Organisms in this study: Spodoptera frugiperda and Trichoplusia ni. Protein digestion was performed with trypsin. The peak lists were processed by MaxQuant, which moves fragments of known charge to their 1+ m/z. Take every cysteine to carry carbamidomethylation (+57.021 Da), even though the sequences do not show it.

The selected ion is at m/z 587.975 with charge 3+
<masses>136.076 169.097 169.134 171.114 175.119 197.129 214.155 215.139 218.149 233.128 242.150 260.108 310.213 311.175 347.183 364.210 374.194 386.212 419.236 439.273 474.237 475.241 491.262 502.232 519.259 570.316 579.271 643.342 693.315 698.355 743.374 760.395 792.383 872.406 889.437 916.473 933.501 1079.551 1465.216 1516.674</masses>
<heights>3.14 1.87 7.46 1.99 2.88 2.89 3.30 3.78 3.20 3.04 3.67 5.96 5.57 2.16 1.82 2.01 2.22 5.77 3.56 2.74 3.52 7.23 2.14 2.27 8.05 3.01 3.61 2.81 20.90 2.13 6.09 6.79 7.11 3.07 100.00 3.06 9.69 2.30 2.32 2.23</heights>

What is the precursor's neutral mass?
1760.903 Da, calculated as (m/z − 1.00728) × 3.

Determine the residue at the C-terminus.
The residue is arginine (R).

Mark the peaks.
ion	m/z
imm Y	136.076
int. PV-CO	169.134
b2	171.114
y1	175.119
int. PV	197.129
a3	214.155
b3	242.150
int. IPV	310.213
y3	419.236
a5	491.262
b5-NH3	502.232
b5	519.259
y4	579.271
y5	693.315
b7-NH3	743.374
b7	760.395
y6	792.383
y7-NH3	872.406
y7	889.437

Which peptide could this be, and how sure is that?
LGANYLQIPVNCPFR
Reliability: very strong

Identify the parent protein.
Catalase (LOC113495760, A0A7E5VQN8, Trichoplusia ni), residues 364 to 378.

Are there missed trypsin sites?
It has none.